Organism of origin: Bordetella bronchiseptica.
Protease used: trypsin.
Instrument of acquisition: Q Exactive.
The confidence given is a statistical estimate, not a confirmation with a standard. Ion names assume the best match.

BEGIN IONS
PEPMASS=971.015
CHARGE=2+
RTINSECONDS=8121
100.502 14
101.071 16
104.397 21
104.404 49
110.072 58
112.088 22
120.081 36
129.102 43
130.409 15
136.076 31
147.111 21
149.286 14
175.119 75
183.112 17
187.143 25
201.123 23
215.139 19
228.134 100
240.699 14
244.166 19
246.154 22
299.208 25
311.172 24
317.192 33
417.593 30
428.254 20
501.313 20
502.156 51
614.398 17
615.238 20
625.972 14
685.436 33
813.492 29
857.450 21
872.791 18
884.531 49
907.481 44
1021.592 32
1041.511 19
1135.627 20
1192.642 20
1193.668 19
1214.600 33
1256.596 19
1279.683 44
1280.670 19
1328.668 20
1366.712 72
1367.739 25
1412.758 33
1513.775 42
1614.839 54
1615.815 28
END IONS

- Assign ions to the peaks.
  175.12  y1 +R
246.15  y2 +A
317.19  y3 +A
501.31  y5 +AL
614.40  y6 +I
685.44  y7 +A
813.49  y8 +Q
884.53  y9 +A
1021.59  y10 +H
1135.63  y11 +N
1192.64  y12 +G
1279.68  y13 +S
1366.71  y14 +S
1513.78  y15 +F
1614.84  y16 +T
857.45  y17²⁺ +V
228.13  b3 +AGV
428.25  b5 +VT
1256.60  b13
101.07  a2
183.11  int. VT-H2O
201.12  int. VT
110.07  Imm-H
112.09  Imm-R-NH3
120.08  Imm-F

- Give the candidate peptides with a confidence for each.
  1) AGVVTFSSGNHAQAIALAAR 99%

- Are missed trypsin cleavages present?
  No missed sites.

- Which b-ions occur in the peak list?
  b3, b5 and b13.

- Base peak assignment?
  The peak at m/z 228.134 is b3: the first 3 residues (AGV), charge 1+.